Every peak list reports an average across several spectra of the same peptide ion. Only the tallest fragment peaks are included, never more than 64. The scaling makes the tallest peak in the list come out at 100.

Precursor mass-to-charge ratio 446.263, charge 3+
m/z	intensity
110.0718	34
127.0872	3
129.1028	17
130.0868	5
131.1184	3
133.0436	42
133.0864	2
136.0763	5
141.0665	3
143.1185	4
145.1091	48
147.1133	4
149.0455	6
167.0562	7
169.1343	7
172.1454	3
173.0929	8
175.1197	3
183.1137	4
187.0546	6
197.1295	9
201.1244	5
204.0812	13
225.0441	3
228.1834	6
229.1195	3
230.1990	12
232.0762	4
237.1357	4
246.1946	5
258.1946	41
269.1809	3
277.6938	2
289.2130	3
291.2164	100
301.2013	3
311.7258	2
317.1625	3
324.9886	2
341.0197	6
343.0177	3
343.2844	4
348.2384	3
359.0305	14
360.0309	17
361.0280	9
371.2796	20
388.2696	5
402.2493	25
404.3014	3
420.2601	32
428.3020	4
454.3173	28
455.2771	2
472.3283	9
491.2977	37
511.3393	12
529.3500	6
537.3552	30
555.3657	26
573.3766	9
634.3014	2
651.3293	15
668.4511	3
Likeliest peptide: [iTRAQ4plex]-LITTLC[Carbamidomethyl]AEK[iTRAQ4plex] (prob. 0.99)
Chemical formula: C53[13C]6H105N13[15N]2O17S
Explained intensity: 62%
From protein: Small ribosomal subunit protein eS12 (RPS12, O97249)
Order taken from the database: none
Peak identities: 291.2164 y1 | 145.1091 intact tag | 133.0436 imm(C(cam)) | 258.1946 b1 | 491.2977 y3 | 420.2601 y2 | 454.3173 b3-H2O | 555.3657 b4-H2O | 402.2493 y2-H2O | 371.2796 b2 | 651.3293 y4 | 204.0812 int(C[Carbamidomethyl]A-CO) | 230.1990 a1 | 472.3283 b3 | 573.3766 b4 | 232.0762 int(C[Carbamidomethyl]A) | 343.2844 a2 | 668.4511 b5-H2O | 317.1625 y4-H2O(2+) | 634.3014 y4-NH3

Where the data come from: Material from Plasmodium falciparum was analysed. Fragmentation mode: HCD.